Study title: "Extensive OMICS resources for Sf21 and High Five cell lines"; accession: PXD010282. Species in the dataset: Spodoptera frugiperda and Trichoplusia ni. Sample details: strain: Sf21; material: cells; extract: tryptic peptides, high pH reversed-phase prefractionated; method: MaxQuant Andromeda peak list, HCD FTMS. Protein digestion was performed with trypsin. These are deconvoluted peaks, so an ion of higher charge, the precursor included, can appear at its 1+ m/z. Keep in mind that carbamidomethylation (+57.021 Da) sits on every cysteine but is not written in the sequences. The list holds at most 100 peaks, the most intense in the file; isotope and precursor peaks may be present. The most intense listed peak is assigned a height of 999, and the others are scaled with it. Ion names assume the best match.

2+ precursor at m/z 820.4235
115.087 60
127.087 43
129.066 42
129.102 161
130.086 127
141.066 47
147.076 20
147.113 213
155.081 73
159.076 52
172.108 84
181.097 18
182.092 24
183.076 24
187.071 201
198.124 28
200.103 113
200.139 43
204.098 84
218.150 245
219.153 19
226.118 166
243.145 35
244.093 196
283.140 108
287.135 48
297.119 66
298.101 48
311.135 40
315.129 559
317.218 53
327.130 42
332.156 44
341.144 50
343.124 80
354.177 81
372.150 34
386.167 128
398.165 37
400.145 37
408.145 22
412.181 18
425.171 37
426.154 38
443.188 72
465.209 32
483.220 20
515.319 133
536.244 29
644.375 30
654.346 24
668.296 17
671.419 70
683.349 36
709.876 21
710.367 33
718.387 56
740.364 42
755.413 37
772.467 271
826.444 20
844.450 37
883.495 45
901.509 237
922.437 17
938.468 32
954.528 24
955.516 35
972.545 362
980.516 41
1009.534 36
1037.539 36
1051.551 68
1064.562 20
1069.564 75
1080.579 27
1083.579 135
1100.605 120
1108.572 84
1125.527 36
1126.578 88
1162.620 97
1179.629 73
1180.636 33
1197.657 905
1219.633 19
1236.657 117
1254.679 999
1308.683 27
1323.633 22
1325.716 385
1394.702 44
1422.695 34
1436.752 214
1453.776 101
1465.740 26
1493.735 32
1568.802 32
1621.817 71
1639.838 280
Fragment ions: y1 +K 147.113 | y2 +A 218.150 | y3 +V 317.218 | y5 +PT 515.319 | y6 +R 671.419 | y7 +T 772.467 | y8 +E 901.509 | y9 +A 972.545 | y10 +Q 1100.605 | y11 +P 1197.657 | y12 +G 1254.679 | y13 +A 1325.716 | y14 +Q 1453.776 | y15 +D 1568.802 | b2 +AD 187.071 | b3 +Q 315.129 | b4 +A 386.167 | b5 +G 443.188 | b7 +PQ 668.296 | b11 1125.527 | b13 +PT 1323.633 | b14 +V 1422.695 | b15 +A 1493.735 | y1-H2O 129.102 | y1-NH3 130.086 | y2-H2O 200.139 | y8-H2O 883.495 | y9-H2O 954.528 | y9-NH3 955.516 | y10-NH3 1083.579 | y13-NH3 1308.683 | y14-NH3 1436.752 | y14-H2O 2+ 718.387 | b3-H2O 297.119 | b3-NH3 298.101 | a2 159.076 | a3 287.135 | a14 1394.702 | a15 1465.740 | parent 1639.838 | int GP-CO 127.087 | int AG 129.066 | int GP 155.081 | int QA-CO 172.108 | int PQ-CO 198.124 | int QA 200.103 | int PQ 226.118 | int DQ 244.093 | int GPQ 283.140 | int QAGP 354.177 | int DQAG 372.150 | int PQAETR 683.349 | y2 M+1 219.153
Best match: ADQAGPQAETRPTVAK
Estimated probability: 99%
Modified residues: none
Share of listed intensity explained: 79%
Bond coverage: 14 of 15